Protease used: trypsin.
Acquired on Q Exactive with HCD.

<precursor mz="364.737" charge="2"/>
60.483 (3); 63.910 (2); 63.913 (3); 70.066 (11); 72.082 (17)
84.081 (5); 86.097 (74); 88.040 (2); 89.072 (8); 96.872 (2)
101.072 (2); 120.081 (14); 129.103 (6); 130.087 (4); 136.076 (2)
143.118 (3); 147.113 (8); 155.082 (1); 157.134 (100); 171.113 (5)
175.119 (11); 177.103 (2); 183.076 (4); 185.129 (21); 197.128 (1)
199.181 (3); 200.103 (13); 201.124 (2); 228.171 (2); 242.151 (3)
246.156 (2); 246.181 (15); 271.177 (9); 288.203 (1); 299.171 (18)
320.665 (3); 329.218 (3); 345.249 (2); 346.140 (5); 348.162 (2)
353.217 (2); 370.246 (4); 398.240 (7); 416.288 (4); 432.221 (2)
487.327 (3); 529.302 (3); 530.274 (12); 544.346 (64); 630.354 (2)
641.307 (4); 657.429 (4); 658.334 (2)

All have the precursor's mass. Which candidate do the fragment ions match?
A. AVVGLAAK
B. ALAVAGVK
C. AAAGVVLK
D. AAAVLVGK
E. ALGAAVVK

Candidate E: ALGAAVVK. Counting the matched b and y ions gives 4 for A, 6 for B, 3 for C, 4 for D and 10 for E.

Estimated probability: 0.99
Annotated peaks:
imm V 72.082
imm K-NH3 84.081
imm L/I 86.097
y1-H2O 129.103
y1-NH3 130.087
LG-CO internal 143.118
y1 147.113
a2 157.134
LG internal 171.113
b2 185.129
GAA internal 200.103
y2-H2O 228.171
b3 242.151
y2 246.181
GAAV internal 299.171
y7++ 329.218
y3 345.249
y4 416.288
y5 487.327
y6 544.346
y7 657.429